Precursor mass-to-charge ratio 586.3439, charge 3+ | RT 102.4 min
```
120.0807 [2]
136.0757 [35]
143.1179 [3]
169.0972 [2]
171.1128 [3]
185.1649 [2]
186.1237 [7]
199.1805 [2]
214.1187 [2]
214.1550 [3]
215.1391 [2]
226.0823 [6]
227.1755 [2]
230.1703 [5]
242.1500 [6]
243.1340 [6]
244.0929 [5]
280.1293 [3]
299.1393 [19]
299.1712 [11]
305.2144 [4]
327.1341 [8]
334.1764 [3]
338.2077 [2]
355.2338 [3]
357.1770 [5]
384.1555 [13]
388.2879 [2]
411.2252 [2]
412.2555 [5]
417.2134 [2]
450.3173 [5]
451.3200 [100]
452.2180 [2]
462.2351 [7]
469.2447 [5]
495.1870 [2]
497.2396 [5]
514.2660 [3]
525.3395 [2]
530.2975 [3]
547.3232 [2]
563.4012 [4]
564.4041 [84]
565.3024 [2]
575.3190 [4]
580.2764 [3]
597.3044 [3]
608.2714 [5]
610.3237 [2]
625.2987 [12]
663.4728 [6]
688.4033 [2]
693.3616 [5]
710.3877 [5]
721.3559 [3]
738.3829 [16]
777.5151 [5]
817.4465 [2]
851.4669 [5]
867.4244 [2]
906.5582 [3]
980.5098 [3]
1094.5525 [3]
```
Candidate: YYGLQILENVIK[+304.2071] (0.99)
Elemental formula: C77[13C]7H134N16[15N]2O22
Calculated mass: 1756.0096 Da
Precursor error: +0.2 ppm
Explained intensity: 86%
Backbone bonds with an ion: 10 of 11
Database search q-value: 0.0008
Source protein: Exportin-1 (Xpo1, Q80U96)
Neutral mass: 1756.010 Da
Residues the ladder does not order: none
Identified fragments: 451.32 y1; 564.40 y2; 136.08 immonium Y; 299.14 a2; 738.38 b6; 384.16 b3; 625.30 b5; 299.17 internal GLQ; 327.13 b2; 462.24 internal YGLQ; 186.12 internal NV-28; 663.47 y3; 242.15 internal LQ; 226.08 internal EN-18; 243.13 internal LE; 710.39 a6; 412.26 internal GLQI; 608.27 b5-17; 777.52 y4; 497.24 b4; 469.24 a4; 357.18 internal LEN; 244.09 internal EN; 851.47 b7; 305.21 intact tag; 980.51 b8; 1094.55 b9; 334.18 internal YGL; 214.16 internal LQ-28; 906.56 y5; 721.36 b6-17; 355.23 internal LQI; 171.11 internal GL; 597.30 a5; 143.12 internal GL-28; 227.18 internal IL; 214.12 internal NV; 215.14 internal LE-28; 199.18 internal IL-28

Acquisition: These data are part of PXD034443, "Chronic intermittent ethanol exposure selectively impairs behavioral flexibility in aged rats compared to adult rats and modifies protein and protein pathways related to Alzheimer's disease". Sample source (organism): Rattus norvegicus. Experimental condition: material: hippocampus; time: young adult (8 weeks old at start); tmt mix: ethanol gavage and water gavage rats; fraction: 9. Digest: trypsin. The spectra were recorded on Q Exactive HF.